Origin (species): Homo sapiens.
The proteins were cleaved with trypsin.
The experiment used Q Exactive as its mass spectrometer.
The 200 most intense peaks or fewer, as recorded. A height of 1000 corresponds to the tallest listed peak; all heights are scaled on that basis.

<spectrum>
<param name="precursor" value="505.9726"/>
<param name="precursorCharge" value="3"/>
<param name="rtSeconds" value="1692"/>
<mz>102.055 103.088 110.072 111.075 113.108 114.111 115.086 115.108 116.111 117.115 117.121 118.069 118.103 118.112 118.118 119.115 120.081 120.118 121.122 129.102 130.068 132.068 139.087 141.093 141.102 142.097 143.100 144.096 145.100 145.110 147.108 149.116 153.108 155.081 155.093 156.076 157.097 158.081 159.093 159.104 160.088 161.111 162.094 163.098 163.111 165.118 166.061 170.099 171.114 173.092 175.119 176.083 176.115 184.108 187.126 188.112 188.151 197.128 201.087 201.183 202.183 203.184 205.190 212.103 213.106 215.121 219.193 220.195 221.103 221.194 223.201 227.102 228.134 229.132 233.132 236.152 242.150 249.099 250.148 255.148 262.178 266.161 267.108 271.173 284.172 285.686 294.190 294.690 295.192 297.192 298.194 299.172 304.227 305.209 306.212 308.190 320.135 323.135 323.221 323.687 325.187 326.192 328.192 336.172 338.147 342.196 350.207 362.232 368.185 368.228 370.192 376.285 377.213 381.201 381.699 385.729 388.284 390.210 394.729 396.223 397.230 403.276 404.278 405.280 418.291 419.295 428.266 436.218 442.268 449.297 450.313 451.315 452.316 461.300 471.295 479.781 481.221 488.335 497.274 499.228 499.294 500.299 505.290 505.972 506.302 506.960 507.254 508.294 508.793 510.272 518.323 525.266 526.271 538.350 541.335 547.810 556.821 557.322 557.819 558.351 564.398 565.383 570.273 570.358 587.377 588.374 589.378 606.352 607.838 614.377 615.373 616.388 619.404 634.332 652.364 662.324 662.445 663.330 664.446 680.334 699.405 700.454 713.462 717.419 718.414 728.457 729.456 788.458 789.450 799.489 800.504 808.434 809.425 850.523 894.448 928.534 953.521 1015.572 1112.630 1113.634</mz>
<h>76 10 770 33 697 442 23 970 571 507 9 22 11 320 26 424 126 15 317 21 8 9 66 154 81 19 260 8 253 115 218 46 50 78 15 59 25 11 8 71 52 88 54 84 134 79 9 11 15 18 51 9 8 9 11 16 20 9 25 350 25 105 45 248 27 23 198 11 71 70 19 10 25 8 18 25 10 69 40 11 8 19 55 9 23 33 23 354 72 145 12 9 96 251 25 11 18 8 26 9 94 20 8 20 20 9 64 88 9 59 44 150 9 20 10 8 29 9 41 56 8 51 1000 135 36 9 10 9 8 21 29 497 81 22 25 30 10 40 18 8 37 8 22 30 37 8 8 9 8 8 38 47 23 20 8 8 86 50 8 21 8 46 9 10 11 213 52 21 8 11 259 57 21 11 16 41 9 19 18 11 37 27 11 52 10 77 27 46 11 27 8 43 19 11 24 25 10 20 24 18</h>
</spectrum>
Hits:
1. (+304.21)-VPGGLAEHK(+304.21) | 0.99
Elemental formula: C54[13C]14H114N18[15N]2O18
Intensity explained: 66%
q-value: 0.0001
Neutral mass: 1514.896 Da
Peak annotations:
451.315: y1
588.374: y2
294.690: y2^2+
717.419: y3
788.458: y4
394.729: y4^2+
479.781: y6^2+
1015.572: y7
508.294: y7^2+
1112.630: y8
556.821: y8^2+
404.278: b1
558.351: b3
615.373: b4
728.457: b5
799.489: b6
928.534: b7
699.405: y3-H2O
350.207: y3-H2O^2+
442.268: y5-H2O^2+
547.810: y8-H2O^2+
376.285: a1
587.377: a4
505.972: p^3+
155.081: PG internal
173.092: AE-CO internal
201.087: AE internal
212.103: PGG internal
228.134: GGL internal
242.150: GLA internal
249.099: EH-H2O internal
267.108: EH internal
299.172: GGLA internal
325.187: PGGL internal
396.223: PGGLA internal
525.266: PGGLAE internal
102.055: E immonium
110.072: H immonium
305.209: tag ion
113.108: reporter ion
114.111: reporter ion
115.108: reporter ion
116.111: reporter ion
117.115: reporter ion
117.121: reporter ion
118.103: reporter ion
118.112: reporter ion
118.118: reporter ion
119.115: reporter ion
120.118: reporter ion
121.122: reporter ion
111.075: H immonium isotope
213.106: PGG internal isotope
295.192: y2^2+ isotope
306.212: tag ion isotope
326.192: PGGL internal isotope
397.230: PGGLA internal isotope
405.280: b1 isotope
452.316: y1 isotope
506.302: p^3+ isotope
508.793: y7^2+ isotope
526.271: PGGLAE internal isotope
557.322: y8^2+ isotope
557.819: y8^2+ 2nd isotope
589.378: y2 isotope
729.456: b5 isotope
1113.634: y8 isotope